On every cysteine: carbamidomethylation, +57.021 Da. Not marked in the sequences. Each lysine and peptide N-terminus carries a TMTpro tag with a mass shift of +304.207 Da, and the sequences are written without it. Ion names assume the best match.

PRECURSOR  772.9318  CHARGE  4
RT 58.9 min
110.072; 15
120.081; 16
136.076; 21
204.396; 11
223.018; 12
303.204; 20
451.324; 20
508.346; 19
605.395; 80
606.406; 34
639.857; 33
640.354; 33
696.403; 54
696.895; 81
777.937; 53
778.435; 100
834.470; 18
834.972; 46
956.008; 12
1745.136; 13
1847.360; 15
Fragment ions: F immonium (120.08); Y immonium (136.08); y(3)++ (303.20); y(1) (451.32); y(2) (508.35); y(3) (605.40); b(8)++ (639.86); b(8)++ 13C (640.35); b(9)++ (696.40); b(10)++ (777.94); b(11)++ (834.47)
Hits:
  VEREDVVFLYLIEMDSQLPGK (fairly high, 90%)
PTMs: only the fixed ones
Chemical formula: C128[13C]14H228N28[15N]4O41S
Calculated mass: 3087.6812 Da
Share of listed intensity explained: 52%
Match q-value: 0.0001
Protein match: Rabankyrin-5 (Ankfy1, Q810B6)
Position in protein: 228-248
Precursor neutral mass: 3087.698 Da
Residues the ladder does not order: V1-F8, I12-L18

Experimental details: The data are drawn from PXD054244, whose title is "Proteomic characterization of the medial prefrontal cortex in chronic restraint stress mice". The sample was prepared from Mus musculus. Sample details: material: medial prefrontal cortex. Peptides were produced with trypsin as the protease. Instrument: Orbitrap Fusion Lumos.